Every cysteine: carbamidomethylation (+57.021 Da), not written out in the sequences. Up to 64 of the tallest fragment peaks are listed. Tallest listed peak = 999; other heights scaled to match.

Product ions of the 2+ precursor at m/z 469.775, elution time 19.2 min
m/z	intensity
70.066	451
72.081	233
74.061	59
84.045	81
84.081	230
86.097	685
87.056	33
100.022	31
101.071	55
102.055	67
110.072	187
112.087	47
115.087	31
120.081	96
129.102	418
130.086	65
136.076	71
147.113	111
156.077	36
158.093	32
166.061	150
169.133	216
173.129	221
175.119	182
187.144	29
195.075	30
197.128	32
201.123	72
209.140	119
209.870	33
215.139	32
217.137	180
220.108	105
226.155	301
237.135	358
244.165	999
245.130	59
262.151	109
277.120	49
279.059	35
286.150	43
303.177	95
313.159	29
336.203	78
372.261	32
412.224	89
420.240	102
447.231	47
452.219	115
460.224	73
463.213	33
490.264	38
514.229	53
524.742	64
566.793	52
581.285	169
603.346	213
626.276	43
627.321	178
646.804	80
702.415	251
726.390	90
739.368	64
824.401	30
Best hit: VHVLVESR [99%]
Modifications: none
Molecular formula: C41H71N13O12
Share of listed intensity explained: 33%
Bonds covered: 6 of 7
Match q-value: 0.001
Fragment matches: {"86.10": "L/I immonium", "237.14": "b2", "702.42": "y6", "72.08": "V immonium", "603.35": "y5", "110.07": "H immonium", "175.12": "y1", "209.14": "a2", "262.15": "y2", "420.24": "y7^2", "84.05": "E-H2O immonium", "336.20": "b3", "102.06": "E immonium", "112.09": "R-NH3 immonium", "490.26": "y4", "158.09": "y1-NH3"}

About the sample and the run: Species sampled: Ursus arctos arctos. Recorded for this sample: material: blood plasma (EDTA); extract: 50K MWCO filter permeate. The proteins were cleaved with trypsin. Precursors were fragmented using HCD; instrument: Q Exactive HF.